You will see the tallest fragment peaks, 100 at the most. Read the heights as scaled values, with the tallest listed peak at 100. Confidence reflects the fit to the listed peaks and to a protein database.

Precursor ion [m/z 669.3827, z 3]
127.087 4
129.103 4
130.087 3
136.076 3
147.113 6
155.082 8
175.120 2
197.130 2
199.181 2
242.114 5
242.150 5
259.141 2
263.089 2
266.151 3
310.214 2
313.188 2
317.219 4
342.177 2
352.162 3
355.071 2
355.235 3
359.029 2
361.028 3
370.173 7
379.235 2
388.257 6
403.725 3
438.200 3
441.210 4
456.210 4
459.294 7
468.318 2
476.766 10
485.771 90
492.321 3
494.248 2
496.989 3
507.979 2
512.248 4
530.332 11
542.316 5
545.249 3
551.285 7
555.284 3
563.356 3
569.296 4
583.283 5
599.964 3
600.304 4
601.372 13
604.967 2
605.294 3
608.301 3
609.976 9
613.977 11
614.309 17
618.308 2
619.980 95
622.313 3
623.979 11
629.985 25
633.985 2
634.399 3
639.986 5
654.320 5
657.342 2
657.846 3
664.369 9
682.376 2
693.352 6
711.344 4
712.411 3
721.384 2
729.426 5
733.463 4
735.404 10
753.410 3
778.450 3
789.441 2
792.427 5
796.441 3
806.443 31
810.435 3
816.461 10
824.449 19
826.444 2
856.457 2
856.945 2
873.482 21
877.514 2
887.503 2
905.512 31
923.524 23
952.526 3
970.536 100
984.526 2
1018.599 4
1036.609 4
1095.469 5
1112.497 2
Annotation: y1 (147.113) | y3 (317.219) | y4 (388.257) | y5 (459.294) | y6 (530.332) | y7 (601.372) | y8 (729.426) | y9 (816.461) | y10 (873.482) | y11 (970.536) | y11^2 (485.771) | y12^2 (542.316) | b5 (456.210) | b6 (569.296) | b7 (682.376) | b8 (753.410) | b9 (824.449) | b10 (923.524) | b11 (1036.609) | y1-18 (129.103) | y1-17 (130.087) | y10-17 (856.457) | y11-18 (952.526) | y11-18^2 (476.766) | b5-18 (438.200) | b6-18 (551.285) | b7-18 (664.369) | b8-18 (735.404) | b9-18 (806.443) | b10-18 (905.512) | b11-18 (1018.599) | internal-PG-28 (127.087) | internal-PG (155.082) | internal-PV (197.130) | internal-PGS (242.114) | internal-AAV (242.150) | internal-PVL (310.214) | internal-AAGL (313.188) | internal-QAAA (342.177) | internal-IAAV (355.235) | internal-PGSQ (370.173) | internal-PGSQA (441.210) | internal-PGSQAA (512.248)
ID: GDSPVLIAAVIPGSQAAAAGLK
ID confidence: 0.99
Modified residues: none
Formula: C89H152N24O28
Calculated monoisotopic mass: 2005.1208 Da
Mass error: +2.7 ppm
Intensity explained: 62%
Protein: Rhophilin-1 (RHPN1, Q8TCX5)
Protein's organism: Homo sapiens
Precursor neutral mass: 2005.126 Da

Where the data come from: Material from Homo sapiens was analysed. The protein sample was treated with trypsin for digestion. Note that fragmentation was by HCD.